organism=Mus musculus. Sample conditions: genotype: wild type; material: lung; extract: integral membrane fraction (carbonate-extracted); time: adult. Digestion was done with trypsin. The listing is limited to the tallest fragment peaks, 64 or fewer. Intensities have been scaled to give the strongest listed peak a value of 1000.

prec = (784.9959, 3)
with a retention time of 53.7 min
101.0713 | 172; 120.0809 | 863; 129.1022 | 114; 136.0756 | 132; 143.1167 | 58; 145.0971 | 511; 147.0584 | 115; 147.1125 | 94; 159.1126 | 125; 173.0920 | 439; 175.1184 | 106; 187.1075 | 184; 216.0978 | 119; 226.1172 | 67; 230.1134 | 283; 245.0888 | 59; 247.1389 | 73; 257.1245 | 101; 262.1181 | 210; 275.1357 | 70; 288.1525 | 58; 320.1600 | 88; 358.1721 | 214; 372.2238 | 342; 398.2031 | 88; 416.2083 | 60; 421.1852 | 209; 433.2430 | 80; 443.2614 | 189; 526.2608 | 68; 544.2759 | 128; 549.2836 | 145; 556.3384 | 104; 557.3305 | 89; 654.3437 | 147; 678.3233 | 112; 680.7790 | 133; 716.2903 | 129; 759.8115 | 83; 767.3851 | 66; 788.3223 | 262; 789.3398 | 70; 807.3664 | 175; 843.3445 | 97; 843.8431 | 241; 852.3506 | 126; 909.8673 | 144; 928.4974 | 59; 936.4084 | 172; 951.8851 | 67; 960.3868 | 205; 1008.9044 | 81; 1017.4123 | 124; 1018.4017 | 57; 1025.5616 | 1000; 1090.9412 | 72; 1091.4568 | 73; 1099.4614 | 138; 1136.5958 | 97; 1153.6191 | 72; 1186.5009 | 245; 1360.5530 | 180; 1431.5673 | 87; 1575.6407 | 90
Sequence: TAFNTDQGSAC[+71.0371]SYEEEKGGC[+57.0215]K, probability 0.90
PTMs: propionamide on C11 and carbamidomethylation on C20
Precursor error: +1.0 ppm
Share of listed intensity explained: 58%
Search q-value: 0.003
Assigned peaks: {"y1": 147.1125, "y4": 421.1852, "y5": 549.2836, "y6": 678.3233, "y7": 807.3664, "y8": 936.4084, "y9": 1099.4614, "y10": 1186.5009, "y11": 1360.5530, "y11++": 680.7790, "y12++": 716.2903, "y13++": 759.8115, "y14": 1575.6407, "y14++": 788.3223, "y15++": 852.3506, "y16++": 909.8673, "y17++": 960.3868, "y18++": 1017.4123, "y19++": 1090.9412, "b2": 173.0920, "b3": 320.1600, "y1-H2O": 129.1022, "y15-H2O++": 843.3445, "y15-NH3++": 843.8431, "y17-NH3++": 951.8851, "y18-NH3++": 1008.9044, "a2": 145.0971, "NT internal": 216.0978, "FN internal": 262.1181, "immonium Q": 101.0713, "immonium F": 120.0809, "immonium Y": 136.0756}